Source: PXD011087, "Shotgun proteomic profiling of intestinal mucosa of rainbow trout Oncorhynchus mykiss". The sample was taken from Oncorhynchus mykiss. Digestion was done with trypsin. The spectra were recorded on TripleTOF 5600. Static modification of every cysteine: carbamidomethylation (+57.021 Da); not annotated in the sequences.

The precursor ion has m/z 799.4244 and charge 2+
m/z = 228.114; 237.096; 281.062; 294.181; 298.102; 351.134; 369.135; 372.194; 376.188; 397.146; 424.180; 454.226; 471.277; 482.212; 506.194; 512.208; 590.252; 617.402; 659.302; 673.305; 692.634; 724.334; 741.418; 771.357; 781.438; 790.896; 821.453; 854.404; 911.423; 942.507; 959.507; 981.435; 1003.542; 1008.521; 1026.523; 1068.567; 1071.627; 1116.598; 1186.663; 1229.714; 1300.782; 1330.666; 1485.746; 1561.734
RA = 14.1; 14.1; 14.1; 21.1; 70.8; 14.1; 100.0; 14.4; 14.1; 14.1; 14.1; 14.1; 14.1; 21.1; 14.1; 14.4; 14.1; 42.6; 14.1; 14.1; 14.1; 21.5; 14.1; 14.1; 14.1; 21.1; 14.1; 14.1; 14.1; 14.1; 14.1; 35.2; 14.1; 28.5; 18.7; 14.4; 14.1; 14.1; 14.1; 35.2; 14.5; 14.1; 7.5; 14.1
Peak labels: y2 294.181; y5 617.402; y8 1003.542; y10 1229.714; b2 298.102; b3 369.135; b4 482.212; b6 724.334; b8 981.435; a4 454.226; parent-NH3++ 790.896
Peptide call: CHAIIEEQPLLFK (0.99)
Modified residues: only the fixed ones | Formula: C73H116N18O20S | Bonds covered: 7 of 12 | Measured neutral mass: 1596.834 Da